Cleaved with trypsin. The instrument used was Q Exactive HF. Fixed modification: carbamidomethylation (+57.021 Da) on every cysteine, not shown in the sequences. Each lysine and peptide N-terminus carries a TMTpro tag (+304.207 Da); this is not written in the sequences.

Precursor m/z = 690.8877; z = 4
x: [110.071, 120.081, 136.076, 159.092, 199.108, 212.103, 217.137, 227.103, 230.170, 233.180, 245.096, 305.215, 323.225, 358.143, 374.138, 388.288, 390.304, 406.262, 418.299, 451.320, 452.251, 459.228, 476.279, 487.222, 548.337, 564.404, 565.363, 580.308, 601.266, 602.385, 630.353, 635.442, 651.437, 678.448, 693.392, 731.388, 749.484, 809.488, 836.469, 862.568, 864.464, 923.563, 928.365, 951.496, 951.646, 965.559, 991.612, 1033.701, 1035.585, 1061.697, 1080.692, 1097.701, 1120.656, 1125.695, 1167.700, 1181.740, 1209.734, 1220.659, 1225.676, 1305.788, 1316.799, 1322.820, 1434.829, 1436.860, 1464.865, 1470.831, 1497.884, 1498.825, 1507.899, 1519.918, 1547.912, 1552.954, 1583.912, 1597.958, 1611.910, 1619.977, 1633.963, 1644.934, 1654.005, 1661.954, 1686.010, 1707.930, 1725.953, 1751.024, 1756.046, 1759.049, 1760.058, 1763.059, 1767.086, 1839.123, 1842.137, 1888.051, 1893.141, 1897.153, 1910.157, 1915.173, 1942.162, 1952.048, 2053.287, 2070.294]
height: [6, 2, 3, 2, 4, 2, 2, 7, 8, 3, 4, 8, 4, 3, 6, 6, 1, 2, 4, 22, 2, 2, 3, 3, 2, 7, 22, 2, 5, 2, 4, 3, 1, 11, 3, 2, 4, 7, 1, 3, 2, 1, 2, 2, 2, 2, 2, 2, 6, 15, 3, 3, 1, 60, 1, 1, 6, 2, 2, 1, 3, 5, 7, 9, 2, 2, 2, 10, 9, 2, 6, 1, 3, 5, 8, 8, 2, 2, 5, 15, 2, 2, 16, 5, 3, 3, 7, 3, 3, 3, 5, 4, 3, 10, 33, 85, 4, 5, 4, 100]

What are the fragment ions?
b4 = 1125.70 | y2 = 565.36 | y1 = 451.32 | b9 = 1725.95 | b9-CH4SO = 1661.95 | b4-CH4SO = 1061.70 | y3 = 678.45 | b7 = 1498.83 | b8 = 1611.91 | whole tag = 305.22 | y4 = 809.49 | b7-CH4SO = 1434.83 | internal PM[Oxidation]E = 374.14 | y6 = 1035.59 | b8-CH4SO = 1547.91 | internal PM[Oxidation]EIN = 601.27 | b11 = 1952.05 | b11-CH4SO = 1888.05 | a4 = 1097.70 | a8 = 1583.91 | internal PEM = 358.14 | internal PM[Oxidation]EI = 487.22 | b3 = 693.39 | b2 = 580.31 | y2-NH3 = 548.34 | b9-H2O = 1707.93 | b1 = 452.25 | a7 = 1470.83 | b6-CH4SO = 1305.79

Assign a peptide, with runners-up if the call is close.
{"M[Oxidation]QLKPM[Oxidation]EINPEMLNK": "99%"}
Probable second peptide in the scan: ITKEELNALK, 3+, precursor 691.10. Ions: y2 = 564.40 | y3 = 635.44 | y4 = 749.48 | y5 = 862.57 | b3 = 951.65 | y6 = 991.61 | b4 = 1080.69 | y7 = 1120.66 | b5 = 1209.73 | b6 = 1322.82 | b7 = 1436.86 | b8 = 1507.90 | y8 = 1552.95 | y9 = 1654.01